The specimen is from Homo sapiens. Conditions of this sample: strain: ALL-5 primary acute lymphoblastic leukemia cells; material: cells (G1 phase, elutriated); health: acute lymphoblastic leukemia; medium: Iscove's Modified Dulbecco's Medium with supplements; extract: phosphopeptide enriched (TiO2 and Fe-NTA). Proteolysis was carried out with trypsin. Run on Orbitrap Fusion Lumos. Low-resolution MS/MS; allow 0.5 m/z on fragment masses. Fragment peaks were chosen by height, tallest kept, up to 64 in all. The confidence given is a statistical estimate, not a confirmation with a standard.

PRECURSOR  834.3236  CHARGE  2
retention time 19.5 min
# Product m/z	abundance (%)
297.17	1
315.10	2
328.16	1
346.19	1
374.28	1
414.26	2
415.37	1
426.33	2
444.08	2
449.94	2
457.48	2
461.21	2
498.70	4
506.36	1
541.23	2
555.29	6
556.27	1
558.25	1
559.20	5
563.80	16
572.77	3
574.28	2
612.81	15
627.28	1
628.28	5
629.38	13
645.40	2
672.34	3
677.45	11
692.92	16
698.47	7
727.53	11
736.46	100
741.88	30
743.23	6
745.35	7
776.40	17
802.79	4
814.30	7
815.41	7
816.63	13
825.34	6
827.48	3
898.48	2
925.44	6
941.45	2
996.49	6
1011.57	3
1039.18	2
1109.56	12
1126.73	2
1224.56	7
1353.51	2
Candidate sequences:
#1 [TMT6plex]-ARGDS[Phospho]EALDEES[Phospho]	99%
Modifications: a TMT 6/10/11-plex tag on the N-terminus, phosphorylation on S5 and phosphorylation on S12 | Bonds covered: 8 of 11 | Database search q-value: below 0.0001 | Measured neutral mass: 1666.633 Da
Fragment annotation:
315.10 y2
559.20 y4
672.34 y5
743.23 y6
457.48 b2
629.38 b4
925.44 b6
996.49 b7
1109.56 b8
555.29 b8++
1224.56 b9
612.81 b9++
677.45 b10++
741.88 b11++
346.19 y3-H3PO4
461.21 y4-H3PO4
574.28 y5-H3PO4
645.40 y6-H3PO4
941.45 y8-H3PO4
698.47 b5-H3PO4
827.48 b6-H3PO4
414.26 b6-H3PO4++
898.48 b7-H3PO4
1011.57 b8-H3PO4
1126.73 b9-H3PO4
563.80 b9-H3PO4++
628.28 b10-H3PO4++
692.92 b11-H3PO4++
825.34 precursor-H2O++